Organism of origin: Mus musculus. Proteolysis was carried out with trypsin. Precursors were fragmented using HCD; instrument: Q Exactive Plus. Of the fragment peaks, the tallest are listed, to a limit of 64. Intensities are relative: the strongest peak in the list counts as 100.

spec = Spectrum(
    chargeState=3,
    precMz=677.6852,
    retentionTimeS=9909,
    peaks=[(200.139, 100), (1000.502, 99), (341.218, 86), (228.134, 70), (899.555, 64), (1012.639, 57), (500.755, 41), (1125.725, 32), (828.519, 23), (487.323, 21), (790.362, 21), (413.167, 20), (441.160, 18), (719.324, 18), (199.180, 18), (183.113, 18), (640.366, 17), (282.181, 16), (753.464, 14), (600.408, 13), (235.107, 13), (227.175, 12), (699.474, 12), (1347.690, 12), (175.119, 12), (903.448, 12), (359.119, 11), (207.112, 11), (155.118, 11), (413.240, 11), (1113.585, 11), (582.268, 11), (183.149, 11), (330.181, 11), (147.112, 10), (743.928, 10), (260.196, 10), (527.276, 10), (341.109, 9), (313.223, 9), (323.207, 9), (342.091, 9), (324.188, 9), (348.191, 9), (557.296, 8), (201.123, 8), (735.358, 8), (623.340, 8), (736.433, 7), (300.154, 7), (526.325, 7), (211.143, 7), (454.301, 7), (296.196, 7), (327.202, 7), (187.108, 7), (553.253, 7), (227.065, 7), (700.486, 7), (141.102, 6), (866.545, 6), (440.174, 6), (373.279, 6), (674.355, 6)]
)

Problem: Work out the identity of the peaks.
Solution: [(175.119, "y1 +R"), (582.268, "y4 +MFE"), (719.324, "y5 +H"), (790.362, "y6 +A"), (903.448, "y7 +L"), (1000.502, "y8 +P"), (500.755, "y8(2+)"), (1113.585, "y9 +L"), (557.296, "y9(2+)"), (1347.690, "y11 +SF"), (359.119, "b3 +QDD"), (227.065, "b2-17"), (341.109, "b3-18"), (342.091, "b3-17"), (440.174, "b4-18"), (441.160, "b4-17"), (282.181, "internal PLA"), (330.181, "internal ISF-18"), (348.191, "internal ISF")]

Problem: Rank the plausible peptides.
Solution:
- QDDVLISFLPLAHMFER | 0.99
Probable second peptide in the scan: NLLLAEVINIIK (2+, m/z 676.93): y1 147.112, b2 228.134, y2 260.196, b3 341.218, y3 373.279, b4 454.301, y4 487.323, y5 600.408, y6 699.474, y7 828.519, y8 899.555, y9 1012.639, y10 1125.725